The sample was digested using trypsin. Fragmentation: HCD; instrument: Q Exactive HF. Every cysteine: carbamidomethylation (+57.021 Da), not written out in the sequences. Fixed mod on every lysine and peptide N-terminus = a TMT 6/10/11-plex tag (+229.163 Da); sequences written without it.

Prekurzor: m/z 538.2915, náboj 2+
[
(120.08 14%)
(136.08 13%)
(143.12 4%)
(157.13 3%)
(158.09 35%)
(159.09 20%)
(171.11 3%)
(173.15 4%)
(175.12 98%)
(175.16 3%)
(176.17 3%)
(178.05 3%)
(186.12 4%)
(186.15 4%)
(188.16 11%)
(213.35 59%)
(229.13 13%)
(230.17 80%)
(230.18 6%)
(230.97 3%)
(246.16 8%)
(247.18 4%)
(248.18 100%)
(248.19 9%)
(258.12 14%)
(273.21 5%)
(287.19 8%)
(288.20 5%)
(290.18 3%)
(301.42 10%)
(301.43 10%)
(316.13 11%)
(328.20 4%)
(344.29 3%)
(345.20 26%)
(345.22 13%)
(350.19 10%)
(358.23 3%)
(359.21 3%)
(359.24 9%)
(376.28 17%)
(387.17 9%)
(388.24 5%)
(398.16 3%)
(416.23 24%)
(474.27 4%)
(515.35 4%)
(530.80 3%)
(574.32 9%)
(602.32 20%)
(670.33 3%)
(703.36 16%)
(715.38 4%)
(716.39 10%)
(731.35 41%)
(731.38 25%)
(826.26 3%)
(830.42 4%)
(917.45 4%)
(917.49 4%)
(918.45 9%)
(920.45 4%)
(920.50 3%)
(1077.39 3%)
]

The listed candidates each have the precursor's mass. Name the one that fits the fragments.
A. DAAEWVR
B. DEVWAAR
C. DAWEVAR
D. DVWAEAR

Best fit: C

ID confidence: 0.99
Marked peaks:
  175.12 y1
  230.17 cleaved tag
  731.35 b4
  158.09 y1-NH3
  345.20 b1
  731.38 y6
  416.23 b2
  159.09 immonium W
  602.32 b3
  703.36 a4
  258.12 AW internal
  345.22 y3
  229.13 y2-NH3
  316.13 WE internal
  387.17 AWE internal
  574.32 a3
  246.16 y2
  388.24 a2
  830.42 b5
  143.12 VA-CO internal
  474.27 y4
  328.20 y3-NH3
  171.11 VA internal